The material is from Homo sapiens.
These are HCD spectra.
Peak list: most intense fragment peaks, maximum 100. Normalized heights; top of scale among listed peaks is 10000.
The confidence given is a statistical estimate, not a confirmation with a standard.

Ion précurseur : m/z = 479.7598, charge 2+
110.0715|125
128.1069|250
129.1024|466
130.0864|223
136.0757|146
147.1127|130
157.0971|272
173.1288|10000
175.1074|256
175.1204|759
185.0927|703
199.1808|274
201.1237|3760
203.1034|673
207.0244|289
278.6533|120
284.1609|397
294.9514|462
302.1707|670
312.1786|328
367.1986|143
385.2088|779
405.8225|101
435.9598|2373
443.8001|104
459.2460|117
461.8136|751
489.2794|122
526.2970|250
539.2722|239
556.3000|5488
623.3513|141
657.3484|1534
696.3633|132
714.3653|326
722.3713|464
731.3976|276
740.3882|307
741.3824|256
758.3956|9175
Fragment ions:
- 175.1204: y1
- 312.1786: y2
- 459.2460: y3
- 556.3000: y4
- 278.6533: y4 2+
- 657.3484: y5
- 758.3956: y6
- 201.1237: b2
- 302.1707: b3
- 539.2722: y4-NH3
- 740.3882: y6-H2O
- 284.1609: b3-H2O
- 385.2088: b4-H2O
- 173.1288: a2
- 175.1074: int. TT-CO
- 185.0927: int. TT-H2O
- 203.1034: int. TT
- 110.0715: imm(H)
Proposed peptide: TVTTPFHR
How sure: secure, 99%
Alternative assignments: none
Mods: none
Monoisotopic mass: 957.5032 Da
Explained intensity: 82%
Bond coverage: 6 of 7
Protein match: Transcriptional activator Myb (MYB, P10242)
Species: Homo sapiens
Order taken from the database: T1-V2